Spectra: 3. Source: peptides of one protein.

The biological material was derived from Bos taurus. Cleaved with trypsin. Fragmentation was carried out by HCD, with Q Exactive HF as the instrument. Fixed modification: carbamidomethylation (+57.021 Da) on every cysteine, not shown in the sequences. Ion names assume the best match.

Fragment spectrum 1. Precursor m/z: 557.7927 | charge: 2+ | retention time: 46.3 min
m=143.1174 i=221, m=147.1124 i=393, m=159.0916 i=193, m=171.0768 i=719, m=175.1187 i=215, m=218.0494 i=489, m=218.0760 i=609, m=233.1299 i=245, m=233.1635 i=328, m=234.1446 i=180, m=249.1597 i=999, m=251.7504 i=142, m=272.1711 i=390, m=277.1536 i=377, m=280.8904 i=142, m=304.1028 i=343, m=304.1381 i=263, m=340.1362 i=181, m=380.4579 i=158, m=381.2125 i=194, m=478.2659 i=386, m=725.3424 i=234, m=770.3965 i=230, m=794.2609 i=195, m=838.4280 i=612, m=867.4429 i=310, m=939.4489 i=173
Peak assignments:
- 147.1124: y1
- 234.1446: y2
- 249.1597: a2
- 277.1536: b2
- 381.2125: y3
- 725.3424: y6
- 838.4280: y7
Top candidate: LYLNETFSK [high]

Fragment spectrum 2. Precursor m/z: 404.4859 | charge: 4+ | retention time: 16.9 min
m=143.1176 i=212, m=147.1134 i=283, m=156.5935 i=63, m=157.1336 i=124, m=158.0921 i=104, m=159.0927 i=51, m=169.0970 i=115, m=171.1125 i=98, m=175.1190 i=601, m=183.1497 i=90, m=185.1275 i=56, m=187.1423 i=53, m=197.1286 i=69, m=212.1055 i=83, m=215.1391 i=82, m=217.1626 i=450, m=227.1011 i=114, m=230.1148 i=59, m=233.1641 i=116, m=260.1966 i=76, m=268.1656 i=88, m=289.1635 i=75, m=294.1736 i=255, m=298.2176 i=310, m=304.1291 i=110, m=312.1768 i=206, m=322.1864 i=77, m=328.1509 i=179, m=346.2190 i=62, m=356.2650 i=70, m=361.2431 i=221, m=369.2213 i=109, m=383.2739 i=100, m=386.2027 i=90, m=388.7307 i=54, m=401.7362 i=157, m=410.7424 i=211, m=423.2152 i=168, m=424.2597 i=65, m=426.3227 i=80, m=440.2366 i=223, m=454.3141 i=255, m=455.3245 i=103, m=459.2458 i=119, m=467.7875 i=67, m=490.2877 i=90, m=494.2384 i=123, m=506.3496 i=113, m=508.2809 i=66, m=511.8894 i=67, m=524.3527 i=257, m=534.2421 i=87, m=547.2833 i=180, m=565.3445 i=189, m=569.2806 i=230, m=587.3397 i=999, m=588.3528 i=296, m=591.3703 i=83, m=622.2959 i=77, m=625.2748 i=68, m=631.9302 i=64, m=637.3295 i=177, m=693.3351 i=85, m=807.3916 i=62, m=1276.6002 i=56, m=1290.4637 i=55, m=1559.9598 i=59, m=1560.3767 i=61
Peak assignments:
- 156.5935: y2^2
- 158.0921: y1-NH3
- 175.1190: y1
- 212.1055: y3-NH3^2
- 312.1768: y2
- 322.1864: int. IAH
- 383.2739: b3
- 401.7362: b7-H2O^2
- 410.7424: b7^2
- 423.2152: y3-NH3
- 440.2366: y3
- 454.3141: b4
- 569.2806: y4
- 588.3528: b10^2
- 591.3703: b5
Top candidate: RIIAHTQLLEQHR [high]
Probably mixed in: KKVPAVPETLK [z=3] - y1 147.1134, y2 260.1966, b3 356.2650, y3 361.2431, y4 490.2877, b5 524.3527, y5 587.3397

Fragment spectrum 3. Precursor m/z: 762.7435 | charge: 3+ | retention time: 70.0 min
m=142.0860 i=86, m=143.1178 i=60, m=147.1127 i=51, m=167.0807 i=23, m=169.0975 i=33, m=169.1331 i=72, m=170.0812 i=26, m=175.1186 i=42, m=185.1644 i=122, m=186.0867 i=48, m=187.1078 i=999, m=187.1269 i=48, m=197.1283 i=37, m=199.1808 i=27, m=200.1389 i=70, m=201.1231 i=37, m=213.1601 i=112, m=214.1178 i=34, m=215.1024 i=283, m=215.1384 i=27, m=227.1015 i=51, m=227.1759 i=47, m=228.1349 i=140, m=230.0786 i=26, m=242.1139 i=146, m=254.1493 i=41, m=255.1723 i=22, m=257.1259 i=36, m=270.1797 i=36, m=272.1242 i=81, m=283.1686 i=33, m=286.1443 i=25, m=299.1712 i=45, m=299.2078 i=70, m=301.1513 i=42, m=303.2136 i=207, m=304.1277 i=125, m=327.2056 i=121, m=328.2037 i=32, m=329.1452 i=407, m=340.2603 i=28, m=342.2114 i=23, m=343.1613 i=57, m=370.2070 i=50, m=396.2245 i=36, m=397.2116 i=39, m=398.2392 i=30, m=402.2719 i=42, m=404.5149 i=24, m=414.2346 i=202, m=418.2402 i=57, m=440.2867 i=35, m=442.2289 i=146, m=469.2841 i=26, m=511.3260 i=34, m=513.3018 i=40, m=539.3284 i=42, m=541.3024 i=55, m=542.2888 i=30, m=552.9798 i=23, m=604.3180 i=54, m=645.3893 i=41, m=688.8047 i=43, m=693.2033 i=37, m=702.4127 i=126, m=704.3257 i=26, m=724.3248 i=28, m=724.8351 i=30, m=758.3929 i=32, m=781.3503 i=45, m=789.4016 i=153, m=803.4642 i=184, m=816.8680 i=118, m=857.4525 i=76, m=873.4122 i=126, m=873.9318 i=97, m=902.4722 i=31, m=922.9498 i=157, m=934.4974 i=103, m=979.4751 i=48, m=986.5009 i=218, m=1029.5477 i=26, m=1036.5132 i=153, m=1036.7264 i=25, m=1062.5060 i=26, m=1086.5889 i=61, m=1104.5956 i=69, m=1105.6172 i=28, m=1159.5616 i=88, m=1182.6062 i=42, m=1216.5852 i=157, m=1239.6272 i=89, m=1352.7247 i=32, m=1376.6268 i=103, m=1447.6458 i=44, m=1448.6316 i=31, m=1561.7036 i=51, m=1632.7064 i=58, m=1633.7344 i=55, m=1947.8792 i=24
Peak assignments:
- 147.1127: y1
- 185.1644: a2
- 213.1601: b2
- 402.2719: y4
- 542.2888: b9^2
- 645.3893: y7
- 702.4127: y8
- 758.3929: b6
- 803.4642: y9
- 857.4525: b7
- 934.4974: y10
- 986.5009: b8
- 1086.5889: y12-H2O
- 1104.5956: y12
- 1182.6062: b10
- 1239.6272: b11
- 1352.7247: b12
Top candidate: VIMREEVEPVGLMTGSGVVGVK [high]
Probably mixed in: DVGGIVLANACGPCIGQWDRK [z=3] - b2 215.1024, b3 272.1242, y2 303.2136, b4 329.1452, y3 418.2402, b5 442.2289, y4 604.3180, y6 789.4016, y9 1159.5616, y10 1216.5852, y11 1376.6268, y13 1561.7036

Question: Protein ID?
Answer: Multifunctional protein CAD (CAD, A0AAA9SJJ8).